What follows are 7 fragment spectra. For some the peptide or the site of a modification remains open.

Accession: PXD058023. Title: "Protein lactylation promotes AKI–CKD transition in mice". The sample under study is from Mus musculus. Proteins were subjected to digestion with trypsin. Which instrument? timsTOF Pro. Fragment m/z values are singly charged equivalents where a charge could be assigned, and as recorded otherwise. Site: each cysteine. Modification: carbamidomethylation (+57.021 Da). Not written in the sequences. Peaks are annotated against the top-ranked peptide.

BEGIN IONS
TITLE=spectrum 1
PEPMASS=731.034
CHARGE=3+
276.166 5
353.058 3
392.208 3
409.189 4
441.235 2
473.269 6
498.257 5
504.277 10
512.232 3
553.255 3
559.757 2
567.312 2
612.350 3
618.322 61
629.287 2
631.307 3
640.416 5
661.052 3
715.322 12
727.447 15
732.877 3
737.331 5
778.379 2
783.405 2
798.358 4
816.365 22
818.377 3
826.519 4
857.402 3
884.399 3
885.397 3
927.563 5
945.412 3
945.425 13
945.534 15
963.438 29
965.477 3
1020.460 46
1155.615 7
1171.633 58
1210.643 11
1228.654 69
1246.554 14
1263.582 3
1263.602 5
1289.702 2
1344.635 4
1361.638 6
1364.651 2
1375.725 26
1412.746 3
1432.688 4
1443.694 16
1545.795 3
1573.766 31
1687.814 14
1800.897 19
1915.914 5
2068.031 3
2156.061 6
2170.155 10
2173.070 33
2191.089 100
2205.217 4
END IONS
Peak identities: y2 = 276.166, int. PEK(hib) = 441.235, y7 2+ = 473.269, int. GPEK(hib) = 498.257, y4 = 504.277, y5 = 618.322, b5 = 715.322, b12-H2O 2+ = 778.379, b6-H2O = 798.358, b6 = 816.365, b7-H2O = 945.425, y7 = 945.534, b7 = 963.438, b8 = 1020.460, y9 = 1171.633, y10-H2O = 1210.643, y10 = 1228.654, b10 = 1246.554, y11 = 1375.725, b12 = 1573.766, b13 = 1687.814, b14 = 1800.897, b15 = 1915.914, prec = 2191.089
Peptide: HLWDYTFGPEK(hib)LNIDTR, probability 0.90
Residues whose order the peaks leave open: H1-Y5, P9-E10, K11-L12, T16-R17

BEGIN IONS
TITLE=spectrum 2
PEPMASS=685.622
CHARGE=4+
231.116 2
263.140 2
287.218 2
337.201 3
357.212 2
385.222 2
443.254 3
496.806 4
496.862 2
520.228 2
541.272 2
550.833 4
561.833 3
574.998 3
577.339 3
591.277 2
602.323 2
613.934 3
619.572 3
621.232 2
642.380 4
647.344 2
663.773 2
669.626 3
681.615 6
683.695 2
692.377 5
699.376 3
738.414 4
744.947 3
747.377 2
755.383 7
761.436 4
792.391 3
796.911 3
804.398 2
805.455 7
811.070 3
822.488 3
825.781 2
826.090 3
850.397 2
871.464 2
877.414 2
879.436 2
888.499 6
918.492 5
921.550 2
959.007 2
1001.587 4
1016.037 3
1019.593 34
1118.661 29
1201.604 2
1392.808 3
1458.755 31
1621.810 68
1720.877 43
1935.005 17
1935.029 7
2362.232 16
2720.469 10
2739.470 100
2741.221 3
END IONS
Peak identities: int. VY = 263.140, y14 3+ = 541.272, b9-H2O 2+ = 550.833, b6 = 692.377, y19 3+ = 755.383, y7 = 804.398, b7 = 805.455, y16-H2O 2+ = 959.007, b8-H2O = 1001.587, y17-NH3 2+ = 1016.037, b8 = 1019.593, b9 = 1118.661, y10 = 1201.604, y13 = 1458.755, y14 = 1621.810, y15 = 1720.877, y16 = 1935.005, prec = 2739.470
Peptide: KHLPESLK(hib)VYGTVFHINQGNPFK, probability 0.40; another sequence or form, probability 0.60

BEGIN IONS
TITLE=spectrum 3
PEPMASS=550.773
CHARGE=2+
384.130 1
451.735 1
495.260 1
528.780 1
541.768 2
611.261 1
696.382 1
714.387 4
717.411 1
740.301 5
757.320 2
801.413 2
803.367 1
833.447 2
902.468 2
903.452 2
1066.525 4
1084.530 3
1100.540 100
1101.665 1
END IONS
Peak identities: b3 = 384.130, prec-H2O 2+ = 541.768, b5 = 611.261, y5 = 717.411, b6 = 740.301, prec = 1100.540
Peptide: HMDNLEK(hib)K, probability 0.30; HMDNLEKK(hib), probability 0.10; another sequence or form, probability 0.60

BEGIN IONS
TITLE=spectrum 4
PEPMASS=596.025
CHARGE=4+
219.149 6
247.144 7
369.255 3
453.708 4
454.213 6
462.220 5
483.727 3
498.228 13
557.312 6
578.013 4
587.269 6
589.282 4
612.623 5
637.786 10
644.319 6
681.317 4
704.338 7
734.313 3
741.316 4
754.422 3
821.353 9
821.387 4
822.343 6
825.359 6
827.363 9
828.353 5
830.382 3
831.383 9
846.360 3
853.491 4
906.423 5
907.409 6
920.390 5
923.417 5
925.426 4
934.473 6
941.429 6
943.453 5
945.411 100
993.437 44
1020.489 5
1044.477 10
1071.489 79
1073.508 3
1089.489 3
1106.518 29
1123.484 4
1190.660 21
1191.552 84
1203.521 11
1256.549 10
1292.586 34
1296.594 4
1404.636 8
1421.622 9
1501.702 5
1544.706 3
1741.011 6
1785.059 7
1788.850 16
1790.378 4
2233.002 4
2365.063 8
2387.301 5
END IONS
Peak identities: y8 2+ = 453.708, y8 2+ M+1 = 454.213, y11 2+ = 589.282, y16 3+ = 612.623, b10 2+ = 637.786, y6 = 704.338, b5-H2O = 741.316, b6-H2O = 828.353, b6 = 846.360, y8 = 906.423, b7-H2O = 941.429, y9 = 993.437, y10-NH3 = 1089.489, y10 = 1106.518, b9 = 1203.521, b10-H2O = 1256.549, y12 = 1292.586, y13 = 1421.622, b13-NH3 = 1544.706, y19-H2O = 2233.002
Peptide: EDYHK(hib)SLEDALSSDTSGHFR via the M+1 peak, probability 0.40; another sequence or form, probability 0.60

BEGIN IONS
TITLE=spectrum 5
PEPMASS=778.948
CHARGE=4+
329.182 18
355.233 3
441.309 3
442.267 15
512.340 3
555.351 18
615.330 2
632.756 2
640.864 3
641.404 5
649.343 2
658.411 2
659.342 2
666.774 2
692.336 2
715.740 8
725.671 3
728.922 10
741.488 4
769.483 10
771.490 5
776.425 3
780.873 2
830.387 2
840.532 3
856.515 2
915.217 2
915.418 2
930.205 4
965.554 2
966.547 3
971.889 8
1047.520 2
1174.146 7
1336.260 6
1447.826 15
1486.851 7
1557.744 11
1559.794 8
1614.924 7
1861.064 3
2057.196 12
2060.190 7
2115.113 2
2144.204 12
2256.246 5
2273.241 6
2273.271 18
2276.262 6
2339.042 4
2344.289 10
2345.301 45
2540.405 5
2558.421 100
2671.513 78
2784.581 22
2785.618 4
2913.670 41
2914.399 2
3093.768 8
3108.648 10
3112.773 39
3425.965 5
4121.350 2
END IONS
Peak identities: b3 = 329.182, int. IQI = 355.233, int. IIK(hib) = 441.309, b4 = 442.267, b5 = 555.351, y6 = 641.404, y25 4+ = 728.922, a6 = 741.488, b6 = 769.483, y23 2+ = 1336.260, y25-H2O 2+ = 1447.826, y13 = 1486.851, y14 = 1614.924, y16 = 1861.064, y18 = 2057.196, y19 = 2144.204, y20-NH3 = 2256.246, y20 = 2273.241, b20 = 2344.289, y22-H2O = 2540.405, y22 = 2558.421, y23 = 2671.513, y24 = 2784.581, prec = 3112.773
Peptide: SIQIIK(hib)AESPVFVQTDKPIYKPGQIVK, probability 0.40; another sequence or form, probability 0.60

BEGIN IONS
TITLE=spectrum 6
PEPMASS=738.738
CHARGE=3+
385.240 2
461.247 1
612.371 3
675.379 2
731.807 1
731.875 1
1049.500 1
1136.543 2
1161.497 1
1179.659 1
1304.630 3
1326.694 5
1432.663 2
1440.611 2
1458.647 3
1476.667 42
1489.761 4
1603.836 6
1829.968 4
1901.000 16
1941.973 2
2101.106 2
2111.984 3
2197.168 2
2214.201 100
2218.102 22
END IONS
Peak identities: b3 = 385.240, b5 = 612.371, b10 = 1179.659, y13 = 1326.694, y14 = 1489.761, y17 = 1829.968, y18 = 1901.000, y19 = 2101.106, prec = 2214.201
Peptide: IK(lac)ANIIYPGHGPVIHNAEAK, probability 0.40; another sequence or form, probability 0.60

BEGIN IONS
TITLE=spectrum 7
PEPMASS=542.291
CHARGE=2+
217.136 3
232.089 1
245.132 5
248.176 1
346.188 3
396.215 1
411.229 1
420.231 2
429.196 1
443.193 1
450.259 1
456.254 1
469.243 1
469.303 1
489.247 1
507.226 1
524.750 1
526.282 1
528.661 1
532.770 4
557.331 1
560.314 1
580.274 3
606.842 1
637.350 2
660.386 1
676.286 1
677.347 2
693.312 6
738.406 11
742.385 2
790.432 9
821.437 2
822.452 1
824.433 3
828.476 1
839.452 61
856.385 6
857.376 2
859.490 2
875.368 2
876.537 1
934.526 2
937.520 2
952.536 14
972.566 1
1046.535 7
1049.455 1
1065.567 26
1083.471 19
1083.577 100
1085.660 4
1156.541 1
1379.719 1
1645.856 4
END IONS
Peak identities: a2 = 217.136, b2 = 245.132, y6-H2O 2+ = 411.229, y6 2+ = 420.231, b7 2+ = 469.243, b4 = 560.314, y5 = 738.406, y6-H2O = 821.437, y6 = 839.452, y7-H2O = 934.526, y7 = 952.536, prec = 1083.577
Peptide: MLTK(hib)FETK, probability 0.85; another sequence or form, probability 0.15
Taxon: Mus musculus | Residues whose order the peaks leave open: F5-T7